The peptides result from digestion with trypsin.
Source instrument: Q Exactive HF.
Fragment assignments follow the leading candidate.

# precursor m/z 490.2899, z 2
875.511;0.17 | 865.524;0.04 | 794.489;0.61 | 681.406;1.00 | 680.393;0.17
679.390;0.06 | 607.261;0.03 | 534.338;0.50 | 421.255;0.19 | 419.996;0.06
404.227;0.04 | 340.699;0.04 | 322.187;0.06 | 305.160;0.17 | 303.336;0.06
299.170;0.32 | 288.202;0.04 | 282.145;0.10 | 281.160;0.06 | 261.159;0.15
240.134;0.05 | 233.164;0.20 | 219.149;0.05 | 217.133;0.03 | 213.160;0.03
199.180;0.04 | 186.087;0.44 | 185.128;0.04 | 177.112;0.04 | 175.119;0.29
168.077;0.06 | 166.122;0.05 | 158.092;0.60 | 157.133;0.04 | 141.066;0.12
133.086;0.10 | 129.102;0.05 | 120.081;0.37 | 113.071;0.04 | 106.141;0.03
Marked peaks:
120.081  immonium F
157.133  AL-CO internal
158.092  a_2+
168.077  b_2-H2O+
175.119  y_1+
185.128  AL internal
186.087  b_2+
213.160  IV internal
233.164  LF-CO internal
261.159  LF internal
281.160  b_3-H2O+
282.145  b_3-NH3+
299.170  b_3+
305.160  y_2-NH3+
322.187  y_2+
404.227  y_3-NH3+
421.255  y_3+
534.338  y_4+
681.406  y_5+
794.489  y_6+
865.524  y_7+
Match: NALFIVFR
Confidence: almost certain
Could also be: nothing close
PTMs: none
Formula: C48H74N12O10
Monoisotopic mass: 978.5651 Da
Precursor error: +0.2 ppm
Intensity explained: 81%
Bond coverage: 7 of 7
Taxon: Stylophora pistillata
Observed mass: 978.565 Da
Residues whose order the peaks leave open: none